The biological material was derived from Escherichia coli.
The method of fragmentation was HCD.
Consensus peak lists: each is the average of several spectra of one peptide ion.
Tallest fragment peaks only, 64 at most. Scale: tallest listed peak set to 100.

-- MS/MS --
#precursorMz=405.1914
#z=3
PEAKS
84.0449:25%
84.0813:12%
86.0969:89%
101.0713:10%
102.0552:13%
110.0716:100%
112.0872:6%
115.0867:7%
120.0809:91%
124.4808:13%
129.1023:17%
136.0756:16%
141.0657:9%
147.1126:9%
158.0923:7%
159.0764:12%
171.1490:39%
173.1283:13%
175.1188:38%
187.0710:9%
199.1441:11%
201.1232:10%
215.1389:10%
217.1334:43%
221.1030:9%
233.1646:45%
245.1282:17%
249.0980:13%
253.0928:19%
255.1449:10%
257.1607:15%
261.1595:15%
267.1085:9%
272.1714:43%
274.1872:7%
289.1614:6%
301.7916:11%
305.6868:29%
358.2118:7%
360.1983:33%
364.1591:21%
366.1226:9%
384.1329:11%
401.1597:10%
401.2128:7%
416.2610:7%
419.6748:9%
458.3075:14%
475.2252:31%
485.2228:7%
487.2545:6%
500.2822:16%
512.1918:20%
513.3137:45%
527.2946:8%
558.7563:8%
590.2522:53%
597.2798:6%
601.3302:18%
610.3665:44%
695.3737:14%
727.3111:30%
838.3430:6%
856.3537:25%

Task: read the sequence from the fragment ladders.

The precursor is at m/z 405.1914, its charge is 3+, and its neutral mass is 1212.552 Da.

y ladder, read from the C-terminal end, beginning with water plus a proton (19.018):
y1 175.1188: +156.1010 = R
y2 289.1614: +114.0426 = N
y3 360.1983: +71.0369 = A
y4 475.2252: +115.0269 = D
y5 590.2522: +115.0270 = D
y6 727.3111: +137.0589 = H
y7 856.3537: +129.0426 = E
Going from the last y ion to the whole peptide (MH+): 357.21 = residues not identified by this step

b fragments, read from the N-terminus, starting with one proton (1.007):
b2 245.1282: +244.1209 = a gap, perhaps F + P, or L/I + M
b3 358.2118: +113.0836 = L/I
b4 487.2545: +129.0427 = E

These singly charged ions give only part of the sequence: [244.1209 Da]LEHDDANR. Each L may be isoleucine.

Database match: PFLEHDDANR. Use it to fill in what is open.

Gap 244.1209 -> PF (244.121)
The peptide's calculated mass is 1212.552 Da.

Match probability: 99%
Ion assignments: 84.0449 = immonium E-H2O | 86.0969 = immonium L/I | 102.0552 = immonium E | 110.0716 = immonium H | 112.0872 = immonium R-NH3 | 120.0809 = immonium F | 158.0923 = y1-NH3 | 159.0764 = internal DA-CO | 175.1188 = y1 | 187.0710 = internal DA | 217.1334 = a2 | 233.1646 = internal FL-CO | 245.1282 = b2 | 249.0980 = internal EH-H2O | 253.0928 = internal HD | 261.1595 = internal FL | 267.1085 = internal EH | 289.1614 = y2 | 358.2118 = b3 | 360.1983 = y3 | 364.1591 = y6²⁺ | 419.6748 = y7-H2O²⁺ | 475.2252 = y4 | 485.2228 = y8²⁺ | 487.2545 = b4 | 558.7563 = y9²⁺ | 590.2522 = y5 | 727.3111 = y6 | 838.3430 = y7-H2O | 856.3537 = y7